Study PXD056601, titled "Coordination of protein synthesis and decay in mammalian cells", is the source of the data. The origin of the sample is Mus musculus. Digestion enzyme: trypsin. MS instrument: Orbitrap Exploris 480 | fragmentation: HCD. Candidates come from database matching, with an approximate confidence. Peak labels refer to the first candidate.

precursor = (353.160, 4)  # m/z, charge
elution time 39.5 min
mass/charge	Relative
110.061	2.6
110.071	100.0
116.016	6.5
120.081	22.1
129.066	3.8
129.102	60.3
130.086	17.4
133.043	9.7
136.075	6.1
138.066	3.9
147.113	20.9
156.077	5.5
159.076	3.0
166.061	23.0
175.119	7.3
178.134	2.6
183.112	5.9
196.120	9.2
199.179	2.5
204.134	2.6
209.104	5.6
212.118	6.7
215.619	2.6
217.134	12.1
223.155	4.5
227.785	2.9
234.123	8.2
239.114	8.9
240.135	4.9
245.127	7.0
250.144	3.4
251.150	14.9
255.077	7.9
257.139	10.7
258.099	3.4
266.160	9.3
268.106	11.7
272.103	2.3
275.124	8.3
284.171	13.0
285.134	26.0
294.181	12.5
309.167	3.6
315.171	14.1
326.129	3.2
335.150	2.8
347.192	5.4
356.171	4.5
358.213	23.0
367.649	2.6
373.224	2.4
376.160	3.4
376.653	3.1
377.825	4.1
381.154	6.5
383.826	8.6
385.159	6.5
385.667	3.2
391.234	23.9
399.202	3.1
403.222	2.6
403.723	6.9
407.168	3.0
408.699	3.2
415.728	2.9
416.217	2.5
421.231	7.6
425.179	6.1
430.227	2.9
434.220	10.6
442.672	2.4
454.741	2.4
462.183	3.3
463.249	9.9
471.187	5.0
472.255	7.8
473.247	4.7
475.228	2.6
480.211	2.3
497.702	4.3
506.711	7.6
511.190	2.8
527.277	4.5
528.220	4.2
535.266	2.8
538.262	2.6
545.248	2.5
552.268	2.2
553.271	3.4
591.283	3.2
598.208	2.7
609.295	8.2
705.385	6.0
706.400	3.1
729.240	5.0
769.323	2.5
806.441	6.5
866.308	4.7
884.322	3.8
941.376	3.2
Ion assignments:
y1 147.11
y2 284.17
y3 421.23
y4 552.27
y5 609.30
y6 769.32
y6^2+ 385.16
y7^2+ 442.67
y8 941.38
y8^2+ 471.19
y9^2+ 506.71
y10^3+ 383.83
b10^3+ 376.16
y1-18 129.10
y1-17 130.09
y2-18 266.16
y3-18 403.22
y6-17^2+ 376.65
y8-18^2+ 462.18
y9-18^2+ 497.70
int(GMH) 326.13
int(FHA) 356.17
int(HAGD) 381.15
imm. H 110.07
imm. F 120.08
imm. C(cam) 133.04
Match: IFHAGDC[Carbamidomethyl]GMHHK (confident, 99%)
Modified residues: carbamidomethylation on C7 | Theoretical neutral mass: 1408.6129 Da | Share of listed intensity explained: 42% | Backbone bonds with an ion: 10 of 11 | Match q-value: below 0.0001